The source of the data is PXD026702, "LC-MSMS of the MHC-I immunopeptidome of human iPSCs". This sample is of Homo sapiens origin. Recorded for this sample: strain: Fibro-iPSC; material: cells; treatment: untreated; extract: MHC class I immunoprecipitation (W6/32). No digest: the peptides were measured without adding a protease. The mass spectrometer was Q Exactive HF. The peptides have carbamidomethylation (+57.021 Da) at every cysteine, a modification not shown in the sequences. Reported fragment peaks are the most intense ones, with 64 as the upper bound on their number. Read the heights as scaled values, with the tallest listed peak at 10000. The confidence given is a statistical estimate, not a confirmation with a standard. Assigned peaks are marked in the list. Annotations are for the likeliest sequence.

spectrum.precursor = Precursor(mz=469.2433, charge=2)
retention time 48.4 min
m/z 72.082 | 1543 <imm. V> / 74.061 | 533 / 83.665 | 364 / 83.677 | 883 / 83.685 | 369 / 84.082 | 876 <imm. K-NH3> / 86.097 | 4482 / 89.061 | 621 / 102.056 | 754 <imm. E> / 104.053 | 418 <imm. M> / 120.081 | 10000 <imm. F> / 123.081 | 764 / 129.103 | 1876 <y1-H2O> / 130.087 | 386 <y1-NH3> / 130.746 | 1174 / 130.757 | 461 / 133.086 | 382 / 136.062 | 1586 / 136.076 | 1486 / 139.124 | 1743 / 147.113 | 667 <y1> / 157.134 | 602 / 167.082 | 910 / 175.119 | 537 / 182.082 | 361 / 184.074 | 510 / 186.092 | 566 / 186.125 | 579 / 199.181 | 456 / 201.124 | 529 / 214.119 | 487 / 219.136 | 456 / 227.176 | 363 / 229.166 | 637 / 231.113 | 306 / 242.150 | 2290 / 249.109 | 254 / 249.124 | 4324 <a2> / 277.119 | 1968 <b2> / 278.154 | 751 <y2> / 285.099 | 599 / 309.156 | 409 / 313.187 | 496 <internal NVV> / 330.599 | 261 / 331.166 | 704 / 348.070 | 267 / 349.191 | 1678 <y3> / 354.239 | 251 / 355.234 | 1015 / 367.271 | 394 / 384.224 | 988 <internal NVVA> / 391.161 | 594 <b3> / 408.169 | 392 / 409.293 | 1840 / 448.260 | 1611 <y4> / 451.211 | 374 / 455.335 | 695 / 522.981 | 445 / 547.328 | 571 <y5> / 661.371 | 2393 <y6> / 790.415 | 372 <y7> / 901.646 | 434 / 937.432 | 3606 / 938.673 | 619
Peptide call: FENVVAMK (secure)
Modifications: none; Formula: C42H68N10O12S; Monoisotopic mass: 936.4739 Da; Explained intensity: 47%; Protein's organism: Homo sapiens; Measured neutral mass: 936.472 Da; Order not shown by the fragments: none